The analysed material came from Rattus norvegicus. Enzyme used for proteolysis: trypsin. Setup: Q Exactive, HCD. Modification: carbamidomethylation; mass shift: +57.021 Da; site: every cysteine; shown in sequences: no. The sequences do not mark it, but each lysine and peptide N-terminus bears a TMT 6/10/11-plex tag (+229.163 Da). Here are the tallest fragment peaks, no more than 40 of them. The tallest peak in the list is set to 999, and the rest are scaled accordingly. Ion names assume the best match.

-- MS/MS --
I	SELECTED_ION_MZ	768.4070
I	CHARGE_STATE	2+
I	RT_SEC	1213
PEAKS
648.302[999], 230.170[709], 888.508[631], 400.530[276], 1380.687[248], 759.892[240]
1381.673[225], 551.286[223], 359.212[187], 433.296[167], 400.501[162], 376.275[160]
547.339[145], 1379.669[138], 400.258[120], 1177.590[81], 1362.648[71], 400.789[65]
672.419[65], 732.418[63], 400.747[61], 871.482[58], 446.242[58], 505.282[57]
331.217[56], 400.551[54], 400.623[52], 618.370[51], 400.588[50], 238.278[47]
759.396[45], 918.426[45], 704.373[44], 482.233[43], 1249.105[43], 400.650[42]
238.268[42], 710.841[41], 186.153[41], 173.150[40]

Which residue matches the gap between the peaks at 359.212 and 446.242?
The gap amounts to 87.030; the matching residue is serine (S) at residue mass 87.032.

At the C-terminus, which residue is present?
K, that is, lysine.

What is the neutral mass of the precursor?
(m/z − 1.00728) × 2 = 1534.799 Da.

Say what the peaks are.
y1 +K at 376.275, y2 +G at 433.296, y3 +N at 547.339, y4 +A at 618.370, y5 +N at 732.418, y7 +GV at 888.508, y10 +SSN(+0.98) at 1177.590, b1 +E at 359.212, b2 +S at 446.242, b4 +SN(+0.98) at 648.302, b7 +GVN at 918.426, y7-17 at 871.482, a1 at 331.217, a3 at 505.282, p-18(2+) at 759.396, p-17(2+) at 759.892, whole tag at 230.170

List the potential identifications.
ESSN(+0.98)GVNANGK (prob. 99%)